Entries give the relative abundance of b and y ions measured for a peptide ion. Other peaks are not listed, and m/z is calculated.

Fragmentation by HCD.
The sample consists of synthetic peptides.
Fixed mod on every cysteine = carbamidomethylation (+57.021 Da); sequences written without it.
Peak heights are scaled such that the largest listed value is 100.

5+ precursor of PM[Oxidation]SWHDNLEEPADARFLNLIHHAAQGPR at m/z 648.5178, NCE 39
	175.119;16 "y1"
	245.095;17 "b2"
	272.172;5 "y2"
	300.167;1 "y6++"
	328.136;11 "b5++"
	329.193;11 "y3"
	332.127;7 "b3"
	368.696;63 "y7++"
	385.650;29 "b6++"
	437.226;27 "y8++"
	442.671;41 "b7++"
	457.252;12 "y4"
	493.768;1 "y9++"
	499.213;7 "b8++"
	518.207;3 "b4"
	528.289;46 "y5"
	550.310;3 "y10++"
	563.735;5 "b9++"
	567.653;16 "y15+++"
	599.326;100 "y6"
	607.331;1 "y11++"
	628.256;4 "b10++"
	655.266;3 "b5"
	662.026;7 "y18+++"
	705.040;2 "y19+++"
	736.385;63 "y7"
	748.054;2 "y20+++"
	770.293;3 "b6"
	850.976;11 "y15++"
	873.444;35 "y8"
	884.336;4 "b7"
	986.528;4 "y9"
	992.535;11 "y18++"
	997.420;2 "b8"
	1057.056;2 "y19++"
	1070.481;2 "b18++"
	1099.612;4 "y10"
	1121.577;3 "y20++"
	1213.655;2 "y11"

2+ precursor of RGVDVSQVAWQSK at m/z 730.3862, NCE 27
	147.113;20 "y1"
	234.145;70 "y2"
	362.203;43 "y3"
	421.230;14 "b8++"
	428.225;51 "b4"
	456.749;19 "b9++"
	527.294;5 "b5"
	548.283;38 "y4"
	549.788;19 "b10++"
	619.320;32 "y5"
	657.333;19 "b12++"
	742.384;25 "b7"
	841.453;51 "b8"
	912.490;100 "b9"
	1032.547;36 "y9"
	1098.569;79 "b10"
	1226.628;60 "b11"
	1313.660;16 "b12"

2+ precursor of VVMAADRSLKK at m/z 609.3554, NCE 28
	147.113;41 "y1"
	199.144;59 "b2"
	275.208;14 "y2"
	330.185;14 "b3"
	388.292;2 "y3"
	401.222;9 "b4"
	444.767;6 "y8++"
	472.259;3 "b5"
	510.287;84 "y9++"
	536.303;4 "b10++"
	559.821;31 "y10++"
	587.286;7 "b6"
	631.425;24 "y5"
	743.387;3 "b7"
	746.452;8 "y6"
	817.489;25 "y7"
	830.419;4 "b8"
	888.526;42 "y8"
	943.503;31 "b9"
	1019.567;100 "y9"
	1071.598;56 "b10"

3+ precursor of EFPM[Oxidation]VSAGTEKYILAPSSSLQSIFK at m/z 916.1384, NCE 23
	147.113;6 "y1"
	277.118;3 "b2"
	294.181;5 "y2"
	494.297;3 "y4"
	547.298;55 "y10++"
	582.817;8 "y11++"
	620.275;4 "b5"
	622.356;4 "y5"
	678.811;3 "b12++"
	735.353;7 "b13++"
	791.895;7 "b14++"
	822.472;9 "y7"
	827.413;13 "b15++"
	909.504;6 "y8"
	985.036;5 "y18++"
	996.536;8 "y9"
	1064.070;7 "y20++"
	1093.589;100 "y10"
	1113.604;4 "y21++"
	1164.626;24 "y11"
	1235.649;9 "y23++"
	1277.710;21 "y12"
	1653.819;5 "b15"

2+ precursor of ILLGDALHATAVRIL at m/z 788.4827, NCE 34
	132.102;2 "y1"
	227.175;80 "b2"
	245.186;2 "y2"
	340.259;6 "b3"
	401.287;13 "y3"
	440.772;31 "y8++"
	497.314;6 "y9++"
	500.355;10 "y4"
	503.290;1 "b10++"
	512.308;6 "b5"
	532.832;12 "y10++"
	571.393;17 "y5"
	583.345;20 "b6"
	590.346;5 "y11++"
	618.857;30 "y12++"
	666.393;16 "b13++"
	672.440;46 "y6"
	675.399;70 "y13++"
	696.429;4 "b7"
	722.935;6 "b14++"
	731.941;35 "y14++"
	743.477;85 "y7"
	833.488;9 "b8"
	880.536;100 "y8"
	904.525;6 "b9"
	993.620;31 "y9"
	1005.573;3 "b10"
	1064.657;25 "y10"
	1076.610;2 "b11"
	1175.678;3 "b12"
	1179.684;14 "y11"
	1236.706;60 "y12"
	1331.779;2 "b13"
	1349.790;47 "y13"
	1462.874;4 "y14"

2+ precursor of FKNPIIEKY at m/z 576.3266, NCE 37
	182.081;27 "y1"
	244.137;1 "b4++"
	276.171;97 "b2"
	310.176;100 "y2"
	381.723;9 "y6++"
	390.214;100 "b3"
	439.219;41 "y3"
	487.266;4 "b4"
	502.792;3 "y8++"
	552.303;44 "y4"
	600.350;8 "b5"
	665.387;12 "y5"
	713.434;11 "b6"
	762.440;60 "y6"
	842.477;3 "b7"
	876.483;23 "y7"
	1004.578;4 "y8"

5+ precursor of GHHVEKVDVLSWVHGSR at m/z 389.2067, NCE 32
	166.577;2 "b3++"
	175.119;32 "y1"
	195.088;44 "b2"
	228.619;53 "y4++"
	262.151;5 "y2"
	278.154;20 "y5++"
	280.632;1 "b5++"
	301.487;9 "b8+++"
	319.172;61 "y3"
	332.147;26 "b3"
	344.680;6 "b6++"
	394.214;8 "b7++"
	414.709;42 "y7++"
	431.215;12 "b4"
	451.728;23 "b8++"
	456.231;100 "y4"
	471.251;6 "y8++"
	501.262;5 "b9++"
	555.300;73 "y5"
	560.258;16 "b5"
	578.299;1 "y10++"
	688.353;6 "b6"
	741.379;10 "y6"
	787.421;5 "b7"
	828.411;13 "y7"
	902.448;4 "b8"

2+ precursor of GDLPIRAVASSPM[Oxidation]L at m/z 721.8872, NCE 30
	132.102;1 "y1"
	173.056;1 "b2"
	279.137;11 "y2"
	286.140;3 "b3"
	376.190;100 "y3"
	383.193;1 "b4"
	411.745;1 "b8++"
	447.264;3 "b9++"
	463.222;12 "y4"
	490.780;1 "b10++"
	496.277;1 "b5"
	534.296;1 "b11++"
	550.254;1 "y5"
	579.321;2 "y11++"
	582.822;1 "b12++"
	621.291;3 "y6"
	635.863;1 "y12++"
	652.378;2 "b6"
	656.340;2 "b13++"
	720.360;1 "y7"
	723.415;2 "b7"
	822.483;12 "b8"
	893.520;22 "b9"
	947.498;1 "y9"
	980.552;12 "b10"
	1060.582;1 "y10"
	1067.584;47 "b11"
	1157.635;4 "y11"
	1164.637;1 "b12"
	1311.673;1 "b13"

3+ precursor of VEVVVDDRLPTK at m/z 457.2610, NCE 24
	147.113;6 "y1"
	229.118;38 "b2"
	328.187;10 "b3"
	345.213;2 "y3"
	365.216;10 "y6++"
	422.730;3 "y7++"
	427.255;2 "b4"
	472.264;11 "y8++"
	521.798;29 "y9++"
	571.332;100 "y10++"
	635.854;44 "y11++"
	641.350;1 "b6"
	729.425;2 "y6"
	844.452;5 "y7"
	943.521;9 "y8"

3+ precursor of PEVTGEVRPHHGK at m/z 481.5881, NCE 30
	147.113;3 "y1"
	204.134;22 "y2"
	227.103;49 "b2"
	326.171;12 "b3"
	341.193;19 "y3"
	415.741;26 "y7++"
	508.773;12 "y9++"
	551.786;10 "b10++"
	559.297;53 "y10++"
	575.305;8 "y5"
	608.831;100 "y11++"
	648.826;2 "b12++"
	673.352;80 "y12++"
	1016.538;8 "y9"
	1102.564;6 "b10"
	1117.586;6 "y10"

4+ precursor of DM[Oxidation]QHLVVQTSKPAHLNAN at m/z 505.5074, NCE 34
	133.061;100 "y1"
	204.098;16 "y2"
	263.070;13 "b2"
	264.597;4 "b4++"
	318.141;7 "y3"
	321.139;9 "b5++"
	368.690;3 "y7++"
	370.673;9 "b6++"
	391.128;5 "b3"
	420.208;7 "b7++"
	427.230;6 "y12+++"
	432.738;2 "y8++"
	484.237;6 "b8++"
	526.778;6 "y10++"
	528.187;25 "b4"
	530.268;10 "b14+++"
	534.761;2 "b9++"
	543.634;2 "y15+++"
	567.963;5 "b15+++"
	590.807;4 "y11++"
	605.977;11 "b16+++"
	629.656;6 "b17+++"
	635.332;4 "y17+++"
	640.341;6 "y12++"
	641.271;19 "b5"
	689.875;3 "y13++"
	736.374;15 "y7"
	740.340;24 "b6"
	794.899;11 "b14++"
	839.408;10 "b7"
	967.467;2 "b8"
	1052.548;2 "y10"

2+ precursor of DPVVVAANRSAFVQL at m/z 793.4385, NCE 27
	132.102;2 "y1"
	213.087;15 "b2"
	260.160;44 "y2"
	312.155;100 "b3"
	359.229;13 "y3"
	411.224;78 "b4"
	461.759;1 "b9++"
	505.275;3 "b10++"
	506.297;4 "y4"
	510.292;34 "b5"
	540.793;8 "b11++"
	577.334;1 "y5"
	581.329;19 "b6"
	588.330;1 "y11++"
	614.328;15 "b12++"
	652.366;8 "b7"
	663.862;6 "b13++"
	664.366;4 "y6"
	727.891;3 "b14++"
	766.409;1 "b8"
	820.468;4 "y7"
	922.510;7 "b9"
	934.510;15 "y8"
	1005.548;28 "y9"
	1009.543;5 "b10"
	1076.585;52 "y10"
	1080.580;28 "b11"
	1175.653;66 "y11"
	1227.648;36 "b12"
	1274.722;26 "y12"
	1326.716;57 "b13"
	1373.790;3 "y13"
	1454.775;1 "b14"

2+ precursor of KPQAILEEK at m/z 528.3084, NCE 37
	147.113;81 "y1"
	226.155;36 "b2"
	269.671;1 "b5++"
	276.155;86 "y2"
	316.187;1 "y5++"
	326.213;1 "b6++"
	354.214;16 "b3"
	405.198;27 "y3"
	415.735;1 "y7++"
	425.251;19 "b4"
	455.256;4 "b8++"
	464.261;76 "y8++"
	518.282;64 "y4"
	538.335;46 "b5"
	631.366;29 "y5"
	651.419;39 "b6"
	702.403;72 "y6"
	780.461;44 "b7"
	830.462;36 "y7"
	909.504;20 "b8"
	927.515;100 "y8"